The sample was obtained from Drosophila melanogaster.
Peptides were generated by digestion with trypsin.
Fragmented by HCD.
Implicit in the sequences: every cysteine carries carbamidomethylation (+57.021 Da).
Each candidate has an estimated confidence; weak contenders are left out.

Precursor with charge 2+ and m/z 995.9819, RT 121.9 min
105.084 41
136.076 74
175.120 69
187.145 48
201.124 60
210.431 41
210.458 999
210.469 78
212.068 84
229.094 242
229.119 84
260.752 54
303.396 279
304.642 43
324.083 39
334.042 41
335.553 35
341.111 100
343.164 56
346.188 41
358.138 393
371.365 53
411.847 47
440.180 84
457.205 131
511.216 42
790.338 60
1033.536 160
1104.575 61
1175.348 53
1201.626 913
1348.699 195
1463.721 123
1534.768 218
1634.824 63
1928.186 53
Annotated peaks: {"136.08": "immonium Y", "175.12": "y1", "201.12": "internal-EV-CO", "212.07": "b2-NH3", "229.09": "b2", "229.12": "internal-EV", "341.11": "b3-NH3", "343.16": "internal-NEV", "358.14": "b3", "440.18": "b4-NH3", "457.21": "b4", "511.22": "b5-NH3", "790.34": "b7", "1033.54": "y8", "1104.58": "y9", "1201.63": "y10", "1348.70": "y11", "1463.72": "y12", "1534.77": "y13"}
Rank 1: NNEVADFPAPIYELNER (confidence 99%)
Calculated monoisotopic mass: 1989.9432 Da
Bond coverage: 9 of 16
Taxon: Drosophila melanogaster